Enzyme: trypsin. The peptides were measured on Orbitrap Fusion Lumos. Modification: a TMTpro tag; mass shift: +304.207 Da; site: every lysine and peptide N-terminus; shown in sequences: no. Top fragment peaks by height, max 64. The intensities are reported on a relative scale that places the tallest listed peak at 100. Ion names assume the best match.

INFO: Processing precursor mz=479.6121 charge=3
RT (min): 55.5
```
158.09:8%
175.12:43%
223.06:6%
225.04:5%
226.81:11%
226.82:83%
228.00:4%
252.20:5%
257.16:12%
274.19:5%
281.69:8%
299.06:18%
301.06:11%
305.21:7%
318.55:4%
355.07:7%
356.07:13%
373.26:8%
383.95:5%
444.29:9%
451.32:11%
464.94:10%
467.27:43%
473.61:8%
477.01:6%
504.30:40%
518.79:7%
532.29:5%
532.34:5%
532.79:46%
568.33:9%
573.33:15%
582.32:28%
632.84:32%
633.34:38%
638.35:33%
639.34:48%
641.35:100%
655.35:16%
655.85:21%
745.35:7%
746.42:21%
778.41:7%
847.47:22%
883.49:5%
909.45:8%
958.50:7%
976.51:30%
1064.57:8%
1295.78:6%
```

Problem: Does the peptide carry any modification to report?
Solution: No, none to report.

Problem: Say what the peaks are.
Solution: 175.12: y1 +R, 274.19: y2 +V, 373.26: y3 +V, 504.30: y4 +M, 633.34: y5 +E, 746.42: y6 +L, 847.47: y7 +T, 976.51: y8 +E, 467.27: b5²⁺, 1064.57: b6 +M, 532.79: b6²⁺, 582.32: b7²⁺ +V, 158.09: y1-NH3, 257.16: y2-NH3, 958.50: y8-H2O, 573.33: b2-NH3, 473.61: precursor-H2O³⁺, 305.21: intact tag

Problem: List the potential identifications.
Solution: RETLEMVVR
Probability: 99%

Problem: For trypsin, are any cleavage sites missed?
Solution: The missed-cleavage count is 1, with no cut after R1.